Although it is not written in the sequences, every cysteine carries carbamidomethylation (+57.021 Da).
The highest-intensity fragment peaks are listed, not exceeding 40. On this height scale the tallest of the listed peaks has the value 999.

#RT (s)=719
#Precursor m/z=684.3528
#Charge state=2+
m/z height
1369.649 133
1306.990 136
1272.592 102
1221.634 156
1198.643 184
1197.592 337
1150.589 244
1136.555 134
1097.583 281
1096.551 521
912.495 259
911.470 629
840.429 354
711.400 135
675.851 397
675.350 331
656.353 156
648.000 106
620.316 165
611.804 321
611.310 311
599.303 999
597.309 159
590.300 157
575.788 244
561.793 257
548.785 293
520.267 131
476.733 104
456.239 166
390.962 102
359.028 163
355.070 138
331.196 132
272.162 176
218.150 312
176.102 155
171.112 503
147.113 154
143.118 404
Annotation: 147.113 y1, 218.150 y2, 711.400 y6, 840.429 y7, 911.470 y8, 456.239 y8²⁺, 520.267 y9²⁺, 1096.551 y10, 548.785 y10²⁺, 1197.592 y11, 599.303 y11²⁺, 171.112 b2, 272.162 b3, 575.788 b11²⁺, 611.310 b12²⁺, 590.300 y11-H2O²⁺, 143.118 a2, 675.350 precursor-H2O²⁺, 675.851 precursor-NH3²⁺
Likeliest peptide: GLTGQAEAREHAK
Posterior probability: 0.99
Modified residues: none
Molecular formula: C56H94N20O20
Theoretical neutral mass: 1366.6953 Da
Precursor error: -3.1 ppm
Share of listed intensity explained: 65%
Protein's organism: Homo sapiens
Order not fixed by the main ion series: G1-L2, A8-H11

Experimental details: Sample from Homo sapiens. The digesting enzyme was trypsin. Fragmentation method: HCD.